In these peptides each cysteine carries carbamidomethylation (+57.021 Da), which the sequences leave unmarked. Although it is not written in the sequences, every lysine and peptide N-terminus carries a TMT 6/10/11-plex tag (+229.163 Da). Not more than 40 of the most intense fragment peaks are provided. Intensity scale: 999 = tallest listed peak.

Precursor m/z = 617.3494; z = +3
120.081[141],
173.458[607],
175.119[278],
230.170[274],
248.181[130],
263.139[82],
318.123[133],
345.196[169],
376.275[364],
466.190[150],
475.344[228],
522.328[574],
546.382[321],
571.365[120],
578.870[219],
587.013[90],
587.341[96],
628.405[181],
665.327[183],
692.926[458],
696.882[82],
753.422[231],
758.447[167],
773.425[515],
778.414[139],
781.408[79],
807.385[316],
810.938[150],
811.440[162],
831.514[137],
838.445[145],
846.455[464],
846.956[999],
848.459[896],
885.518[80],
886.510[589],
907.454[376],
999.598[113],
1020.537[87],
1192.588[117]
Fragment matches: 175.119 y1, 466.190 y3, 807.385 y6, 696.882 y9^2+, 753.422 y10^2+, 345.196 b1, 571.365 b3, 522.328 b5^2+, 578.870 b6^2+, 628.405 b7^2+, 692.926 b8^2+, 758.447 b9^2+, 318.123 y2-17, 230.170 tag ion
Call: DILKDLVEMCR
Confidence in the match: 99%
Lower-ranked matches: -
Modified residues: only the fixed ones; Theoretical neutral mass: 1849.0207 Da; Precursor mass error: +3.1 ppm; Matched intensity: 31%; Protein's organism: Homo sapiens

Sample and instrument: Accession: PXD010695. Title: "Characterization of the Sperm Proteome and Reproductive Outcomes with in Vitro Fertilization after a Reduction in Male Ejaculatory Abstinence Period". The sample analysed here came from Homo sapiens. Conditions of this sample: material: sperm from semen; clinical group: normal. Proteins were subjected to digestion with trypsin. Measured on Orbitrap Fusion (HCD).